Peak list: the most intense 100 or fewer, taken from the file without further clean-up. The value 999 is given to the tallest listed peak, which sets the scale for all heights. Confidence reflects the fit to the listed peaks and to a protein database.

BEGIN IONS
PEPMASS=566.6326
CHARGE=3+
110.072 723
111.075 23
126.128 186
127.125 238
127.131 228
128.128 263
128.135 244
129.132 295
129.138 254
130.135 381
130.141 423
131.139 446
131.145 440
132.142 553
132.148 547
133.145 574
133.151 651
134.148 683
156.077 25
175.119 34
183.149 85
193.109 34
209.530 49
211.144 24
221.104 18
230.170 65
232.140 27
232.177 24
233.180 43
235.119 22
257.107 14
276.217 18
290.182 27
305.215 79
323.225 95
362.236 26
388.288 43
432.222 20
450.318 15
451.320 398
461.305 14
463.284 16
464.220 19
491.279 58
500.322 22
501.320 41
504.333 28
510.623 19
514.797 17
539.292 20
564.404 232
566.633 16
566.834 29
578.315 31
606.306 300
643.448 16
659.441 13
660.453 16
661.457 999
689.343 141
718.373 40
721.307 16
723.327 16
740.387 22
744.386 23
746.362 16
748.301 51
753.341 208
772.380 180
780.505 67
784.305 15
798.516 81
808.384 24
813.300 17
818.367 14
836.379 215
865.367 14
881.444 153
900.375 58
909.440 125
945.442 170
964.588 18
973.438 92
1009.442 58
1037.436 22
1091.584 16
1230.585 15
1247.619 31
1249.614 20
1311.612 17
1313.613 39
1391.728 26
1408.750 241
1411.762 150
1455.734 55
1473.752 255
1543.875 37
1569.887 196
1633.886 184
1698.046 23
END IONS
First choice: (+304.21)-GEDM(+15.99)M(+15.99)HPLK(+304.21), almost certain, 99%
PTMs: a TMTpro tag on the N-terminus, oxidation on M4, oxidation on M5 and a TMTpro tag on K9
Theoretical neutral mass: 1696.8774 Da
Precursor mass error: -0.8 ppm
Share of listed intensity explained: 78%
Cleavages seen: 8 of 8
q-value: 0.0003
Observed mass: 1696.876 Da
Stretches of unproven order: none
Annotation: 110.072 is imm(H); 111.075 is imm(H) isotope; 126.128 is reporter; 127.125 is reporter; 127.131 is reporter; 128.128 is reporter; 128.135 is reporter; 129.132 is reporter; 129.138 is reporter; 130.135 is reporter; 130.141 is reporter; 131.139 is reporter; 131.145 is reporter; 132.142 is reporter; 132.148 is reporter; 133.145 is reporter; 133.151 is reporter; 134.148 is reporter; 183.149 is int(PL-CO); 211.144 is int(PL); 235.119 is int(HP); 305.215 is whole tag; 362.236 is b1; 451.320 is y1; 463.284 is a2; 491.279 is b2; 564.404 is y2; 566.633 is parent(3+); 578.315 is a3; 606.306 is b3; 643.448 is y3-H2O; 661.457 is y3; 689.343 is b4-CH4SO; 753.341 is b4; 780.505 is y4-H2O; 798.516 is y4; 836.379 is b5-CH4SO; 900.375 is b5; 973.438 is b6-CH4SO; 1009.442 is a6; 1037.436 is b6

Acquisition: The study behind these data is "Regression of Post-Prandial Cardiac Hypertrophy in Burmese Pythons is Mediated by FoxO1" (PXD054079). Species sampled: Python bivittatus. Digested with trypsin. Mass spectrometer: Q Exactive HF-X. Multiply charged fragments may be listed at their singly charged m/z, since the data were charge-deconvoluted.